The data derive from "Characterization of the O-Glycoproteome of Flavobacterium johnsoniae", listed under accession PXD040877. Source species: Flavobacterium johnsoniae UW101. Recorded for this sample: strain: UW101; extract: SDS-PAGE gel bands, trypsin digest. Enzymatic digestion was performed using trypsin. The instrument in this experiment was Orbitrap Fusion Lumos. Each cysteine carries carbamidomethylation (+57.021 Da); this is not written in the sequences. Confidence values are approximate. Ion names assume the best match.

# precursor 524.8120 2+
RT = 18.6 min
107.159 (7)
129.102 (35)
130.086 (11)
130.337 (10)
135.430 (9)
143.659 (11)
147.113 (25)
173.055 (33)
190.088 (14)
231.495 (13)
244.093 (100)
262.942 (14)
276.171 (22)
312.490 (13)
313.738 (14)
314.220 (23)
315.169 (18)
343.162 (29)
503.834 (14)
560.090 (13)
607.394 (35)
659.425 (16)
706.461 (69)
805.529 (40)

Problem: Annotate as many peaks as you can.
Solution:
y1-18: 129.102
y1-17: 130.086
y1: 147.113
b2: 173.055
b3: 244.093
internal-FK: 276.171
y3-18: 314.220
b4: 343.162
y5: 607.394
y6: 706.461
y7: 805.529

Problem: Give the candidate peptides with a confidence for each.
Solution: DGAVVFKGKK (high)

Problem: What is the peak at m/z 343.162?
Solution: The ion observed at m/z 343.162 is b4. It represents the first 4 residues (DGAV), charge 1+.

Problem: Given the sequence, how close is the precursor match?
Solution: Using the theoretical m/z of 524.8111, one obtains an error of +1.7 ppm.

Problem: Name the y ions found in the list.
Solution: y1, y5, y6 and y7.